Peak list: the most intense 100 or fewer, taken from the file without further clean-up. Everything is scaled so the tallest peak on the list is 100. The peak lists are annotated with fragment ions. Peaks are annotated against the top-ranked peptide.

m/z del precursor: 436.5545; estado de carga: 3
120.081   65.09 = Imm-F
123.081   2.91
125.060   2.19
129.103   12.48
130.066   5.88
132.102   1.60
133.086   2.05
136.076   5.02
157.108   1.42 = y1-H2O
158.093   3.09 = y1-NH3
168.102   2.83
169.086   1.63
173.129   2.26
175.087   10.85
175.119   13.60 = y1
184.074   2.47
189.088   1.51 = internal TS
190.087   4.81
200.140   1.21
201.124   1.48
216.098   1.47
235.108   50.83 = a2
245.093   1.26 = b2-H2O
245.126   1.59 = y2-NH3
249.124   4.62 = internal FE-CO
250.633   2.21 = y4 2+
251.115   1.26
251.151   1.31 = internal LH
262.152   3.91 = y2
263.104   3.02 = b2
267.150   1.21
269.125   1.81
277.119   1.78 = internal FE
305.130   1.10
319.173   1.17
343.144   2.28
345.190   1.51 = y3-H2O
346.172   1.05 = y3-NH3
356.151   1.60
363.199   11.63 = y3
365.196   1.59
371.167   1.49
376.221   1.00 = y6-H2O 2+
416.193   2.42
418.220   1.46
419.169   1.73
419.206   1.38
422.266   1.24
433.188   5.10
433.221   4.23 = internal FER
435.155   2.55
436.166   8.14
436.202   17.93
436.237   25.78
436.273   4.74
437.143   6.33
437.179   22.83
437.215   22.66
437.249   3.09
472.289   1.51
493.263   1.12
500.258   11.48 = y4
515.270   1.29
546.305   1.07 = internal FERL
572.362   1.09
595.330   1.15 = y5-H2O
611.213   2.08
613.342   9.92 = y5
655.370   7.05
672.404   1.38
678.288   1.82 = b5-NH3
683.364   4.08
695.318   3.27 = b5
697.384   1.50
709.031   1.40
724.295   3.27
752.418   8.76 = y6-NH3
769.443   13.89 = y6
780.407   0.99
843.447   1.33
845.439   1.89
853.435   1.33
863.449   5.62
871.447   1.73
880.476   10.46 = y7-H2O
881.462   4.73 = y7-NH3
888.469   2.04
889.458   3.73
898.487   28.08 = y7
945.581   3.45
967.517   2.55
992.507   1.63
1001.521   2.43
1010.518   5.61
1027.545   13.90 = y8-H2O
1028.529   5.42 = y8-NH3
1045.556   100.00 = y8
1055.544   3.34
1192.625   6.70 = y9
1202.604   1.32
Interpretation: DFFERLHTSR [0.99]
Modifications: none
Formula: C58H86N18O17
Calculated mass: 1306.6418 Da
Error: -0.1 ppm
Intensity explained: 60%
Bonds covered: 9 of 9
Organism: Homo sapiens
Observed mass: 1306.642 Da
Order not fixed by the main ion series: none

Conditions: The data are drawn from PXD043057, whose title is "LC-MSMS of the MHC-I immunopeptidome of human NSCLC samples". Derived from Homo sapiens. The sample: material: lung tumor tissue; clinical group: non-small cell lung carcinoma; extract: MHC class I immunoprecipitation (W6/32), eluted peptides. No protease step here; the peptides were measured undigested. Mass spectrometer used: orbitrap.